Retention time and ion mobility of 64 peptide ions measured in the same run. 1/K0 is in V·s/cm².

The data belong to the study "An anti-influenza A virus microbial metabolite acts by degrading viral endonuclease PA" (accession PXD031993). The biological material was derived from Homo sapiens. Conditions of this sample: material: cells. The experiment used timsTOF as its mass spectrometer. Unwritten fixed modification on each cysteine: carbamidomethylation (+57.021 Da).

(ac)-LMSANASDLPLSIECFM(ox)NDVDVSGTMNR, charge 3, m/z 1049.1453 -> 1/K0 1.073, RT 82.3 min
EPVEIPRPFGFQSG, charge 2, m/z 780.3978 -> 1/K0 1.050, RT 62.6 min
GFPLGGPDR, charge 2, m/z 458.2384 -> 1/K0 0.793, RT 32.2 min
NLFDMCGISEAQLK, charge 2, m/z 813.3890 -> 1/K0 1.073, RT 65.4 min
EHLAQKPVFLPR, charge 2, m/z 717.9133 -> 1/K0 1.040, RT 26.2 min
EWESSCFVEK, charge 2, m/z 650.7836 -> 1/K0 0.942, RT 33.2 min
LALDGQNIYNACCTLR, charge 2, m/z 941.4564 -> 1/K0 1.128, RT 50.8 min
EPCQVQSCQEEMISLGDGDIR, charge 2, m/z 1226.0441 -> 1/K0 1.269, RT 51.4 min
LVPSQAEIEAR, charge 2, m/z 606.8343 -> 1/K0 0.952, RT 26.6 min
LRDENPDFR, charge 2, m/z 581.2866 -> 1/K0 0.926, RT 11.6 min
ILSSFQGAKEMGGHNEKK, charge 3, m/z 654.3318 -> 1/K0 0.906, RT 9.2 min
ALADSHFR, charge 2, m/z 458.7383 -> 1/K0 0.837, RT 11.5 min
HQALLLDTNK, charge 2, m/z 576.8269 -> 1/K0 0.919, RT 21.1 min
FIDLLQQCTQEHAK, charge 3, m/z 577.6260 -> 1/K0 0.855, RT 43.8 min
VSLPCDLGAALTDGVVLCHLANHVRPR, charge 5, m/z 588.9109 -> 1/K0 0.854, RT 74.9 min
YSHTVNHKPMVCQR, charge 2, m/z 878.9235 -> 1/K0 1.097, RT 7.2 min
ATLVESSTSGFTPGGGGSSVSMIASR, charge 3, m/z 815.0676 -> 1/K0 1.123, RT 53.5 min
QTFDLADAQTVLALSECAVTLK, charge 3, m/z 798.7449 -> 1/K0 1.049, RT 87.1 min
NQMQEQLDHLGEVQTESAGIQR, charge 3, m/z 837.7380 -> 1/K0 0.965, RT 44.6 min
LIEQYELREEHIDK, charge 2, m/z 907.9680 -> 1/K0 1.175, RT 27.7 min
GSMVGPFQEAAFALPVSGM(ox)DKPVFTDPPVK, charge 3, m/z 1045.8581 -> 1/K0 1.083, RT 78.5 min
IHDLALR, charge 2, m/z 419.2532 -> 1/K0 0.806, RT 17.6 min
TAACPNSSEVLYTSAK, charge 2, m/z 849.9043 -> 1/K0 1.097, RT 26.3 min
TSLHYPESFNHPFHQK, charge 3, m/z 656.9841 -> 1/K0 0.912, RT 26.1 min
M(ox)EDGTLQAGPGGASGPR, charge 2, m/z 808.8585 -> 1/K0 1.048, RT 15.6 min
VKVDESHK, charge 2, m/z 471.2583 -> 1/K0 0.817, RT 1.2 min
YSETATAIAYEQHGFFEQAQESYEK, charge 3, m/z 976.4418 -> 1/K0 1.029, RT 55.3 min
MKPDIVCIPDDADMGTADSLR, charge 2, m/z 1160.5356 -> 1/K0 1.260, RT 54.2 min
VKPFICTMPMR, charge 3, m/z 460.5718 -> 1/K0 0.777, RT 41.0 min
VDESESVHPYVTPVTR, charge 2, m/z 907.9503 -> 1/K0 1.118, RT 28.6 min
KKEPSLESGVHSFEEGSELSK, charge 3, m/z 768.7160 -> 1/K0 0.937, RT 28.4 min
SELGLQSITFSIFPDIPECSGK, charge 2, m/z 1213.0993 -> 1/K0 1.297, RT 86.6 min
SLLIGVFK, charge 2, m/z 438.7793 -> 1/K0 0.805, RT 61.6 min
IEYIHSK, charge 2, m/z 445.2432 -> 1/K0 0.814, RT 9.8 min
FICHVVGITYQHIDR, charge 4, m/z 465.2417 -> 1/K0 0.854, RT 36.9 min
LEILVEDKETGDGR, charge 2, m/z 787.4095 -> 1/K0 1.071, RT 32.5 min
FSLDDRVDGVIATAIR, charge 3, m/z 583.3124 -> 1/K0 0.893, RT 65.6 min
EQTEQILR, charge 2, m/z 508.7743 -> 1/K0 0.844, RT 17.8 min
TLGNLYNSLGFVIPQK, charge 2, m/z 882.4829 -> 1/K0 1.131, RT 77.7 min
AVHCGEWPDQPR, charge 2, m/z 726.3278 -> 1/K0 1.009, RT 16.8 min
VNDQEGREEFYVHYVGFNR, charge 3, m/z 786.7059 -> 1/K0 1.006, RT 43.6 min
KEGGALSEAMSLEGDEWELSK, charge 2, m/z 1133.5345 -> 1/K0 1.255, RT 59.9 min
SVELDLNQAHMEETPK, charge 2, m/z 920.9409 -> 1/K0 1.199, RT 36.7 min
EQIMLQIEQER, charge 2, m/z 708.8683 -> 1/K0 0.997, RT 45.8 min
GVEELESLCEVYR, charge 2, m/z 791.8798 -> 1/K0 1.034, RT 56.9 min
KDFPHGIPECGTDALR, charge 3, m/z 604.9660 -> 1/K0 0.851, RT 29.6 min
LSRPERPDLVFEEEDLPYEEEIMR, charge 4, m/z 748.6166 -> 1/K0 0.940, RT 64.6 min
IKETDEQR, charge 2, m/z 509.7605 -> 1/K0 0.857, RT 5.2 min
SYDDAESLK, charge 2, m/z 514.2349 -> 1/K0 0.864, RT 14.3 min
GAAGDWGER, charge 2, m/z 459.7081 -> 1/K0 0.817, RT 12.9 min
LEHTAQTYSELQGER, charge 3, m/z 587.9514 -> 1/K0 0.827, RT 17.7 min
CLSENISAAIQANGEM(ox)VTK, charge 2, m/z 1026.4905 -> 1/K0 1.179, RT 45.2 min
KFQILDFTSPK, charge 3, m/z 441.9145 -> 1/K0 0.770, RT 54.0 min
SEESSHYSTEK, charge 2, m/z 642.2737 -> 1/K0 0.938, RT 6.7 min
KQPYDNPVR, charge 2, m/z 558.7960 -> 1/K0 0.868, RT 9.1 min
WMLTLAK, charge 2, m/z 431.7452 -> 1/K0 0.798, RT 53.8 min
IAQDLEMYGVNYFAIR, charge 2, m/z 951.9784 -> 1/K0 1.173, RT 75.6 min
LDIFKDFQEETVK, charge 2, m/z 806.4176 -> 1/K0 1.082, RT 60.6 min
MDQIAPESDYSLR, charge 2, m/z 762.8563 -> 1/K0 1.013, RT 38.3 min
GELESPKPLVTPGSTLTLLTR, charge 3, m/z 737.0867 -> 1/K0 0.929, RT 65.9 min
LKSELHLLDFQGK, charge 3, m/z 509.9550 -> 1/K0 0.805, RT 43.8 min
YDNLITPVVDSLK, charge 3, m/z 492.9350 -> 1/K0 0.811, RT 81.3 min
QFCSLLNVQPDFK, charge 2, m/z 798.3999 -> 1/K0 1.051, RT 64.3 min
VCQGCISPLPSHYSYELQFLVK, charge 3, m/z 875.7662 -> 1/K0 1.007, RT 70.8 min